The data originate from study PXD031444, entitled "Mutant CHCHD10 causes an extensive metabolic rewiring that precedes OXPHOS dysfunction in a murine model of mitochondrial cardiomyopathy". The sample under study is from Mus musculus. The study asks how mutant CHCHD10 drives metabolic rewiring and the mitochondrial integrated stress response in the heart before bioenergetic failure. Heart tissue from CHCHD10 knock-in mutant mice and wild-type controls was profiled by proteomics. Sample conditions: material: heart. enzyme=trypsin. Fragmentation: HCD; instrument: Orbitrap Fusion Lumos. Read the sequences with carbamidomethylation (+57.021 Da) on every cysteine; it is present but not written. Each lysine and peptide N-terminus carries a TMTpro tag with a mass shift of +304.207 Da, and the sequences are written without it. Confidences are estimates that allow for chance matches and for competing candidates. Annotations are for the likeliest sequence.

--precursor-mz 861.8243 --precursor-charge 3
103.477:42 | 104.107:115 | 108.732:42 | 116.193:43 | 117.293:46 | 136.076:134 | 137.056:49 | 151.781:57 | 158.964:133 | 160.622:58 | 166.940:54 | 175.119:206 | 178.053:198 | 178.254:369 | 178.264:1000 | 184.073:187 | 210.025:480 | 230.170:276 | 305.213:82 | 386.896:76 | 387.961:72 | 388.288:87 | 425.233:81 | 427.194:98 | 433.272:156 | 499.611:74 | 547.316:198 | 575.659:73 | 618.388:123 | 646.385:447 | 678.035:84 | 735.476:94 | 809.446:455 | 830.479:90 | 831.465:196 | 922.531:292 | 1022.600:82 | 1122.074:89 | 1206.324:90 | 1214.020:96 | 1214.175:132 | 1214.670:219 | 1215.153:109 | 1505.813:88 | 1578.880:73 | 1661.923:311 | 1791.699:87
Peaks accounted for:
y1 +R 175.119
y4 +AGK 735.476
y14 1661.923
y14++ 831.465
b1 +Q 433.272
b2 +N 547.316
b3 +V 646.385
b4 +Y 809.446
b5 +I 922.531
a3 618.388
internal PGSNA 427.194
immonium Y 136.076
whole tag 305.213
Best match: QNVYIPGSNATLTNAAGKR (confidence 90%)
Monoisotopic mass: 2582.4426 Da
Intensity explained: 37%
Backbone bonds with an ion: 7 of 18
Stretches of unproven order: P6-A15, A16-K18